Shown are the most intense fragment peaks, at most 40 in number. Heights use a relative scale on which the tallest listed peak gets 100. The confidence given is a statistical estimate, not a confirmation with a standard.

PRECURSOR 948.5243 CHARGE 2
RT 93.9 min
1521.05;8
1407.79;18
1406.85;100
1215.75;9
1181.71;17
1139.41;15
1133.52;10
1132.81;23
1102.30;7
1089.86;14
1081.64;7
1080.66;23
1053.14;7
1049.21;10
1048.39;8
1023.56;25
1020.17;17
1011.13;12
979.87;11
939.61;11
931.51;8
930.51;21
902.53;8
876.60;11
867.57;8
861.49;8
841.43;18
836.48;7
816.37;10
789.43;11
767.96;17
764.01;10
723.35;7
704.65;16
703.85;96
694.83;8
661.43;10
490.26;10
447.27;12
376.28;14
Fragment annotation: 376.28 y1 +K[TMT6plex], 447.27 y2 +A, 661.43 y4 +TL, 789.43 y5 +Q, 1023.56 y7 +AY, 1080.66 y8 +G, 1181.71 y9 +T, 1406.85 y11 +PQ, 703.85 y11++, 767.96 y12++ +Q, 841.43 y13++ +F, 490.26 b4, 816.37 b7 +PQT, 939.61 p-H2O++, 1081.64 y8 isotope, 1407.79 y11 isotope
Top candidate: TLFQPQTGAYQTLAK[TMT6plex], almost certain
Modifications: a TMT 6/10/11-plex tag on K15; Share of listed intensity explained: 60%; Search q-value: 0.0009; Taxon: Homo sapiens; Measured neutral mass: 1895.034 Da; Residues the ladder does not order: T1-L2, P5-Q6, A9-Y10, T12-L13

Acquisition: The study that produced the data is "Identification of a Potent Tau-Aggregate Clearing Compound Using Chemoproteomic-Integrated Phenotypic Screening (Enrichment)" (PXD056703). Material from Homo sapiens was analysed. Conditions of this sample: strain: SH-SY5Y; material: cell lysate; extract: streptavidin enrichment of probe-labelled proteins. Enzyme: trypsin. Fragment spectra were generated by CID and measured on Orbitrap Fusion Lumos. MS2 resolution: low (0.5 m/z tolerance).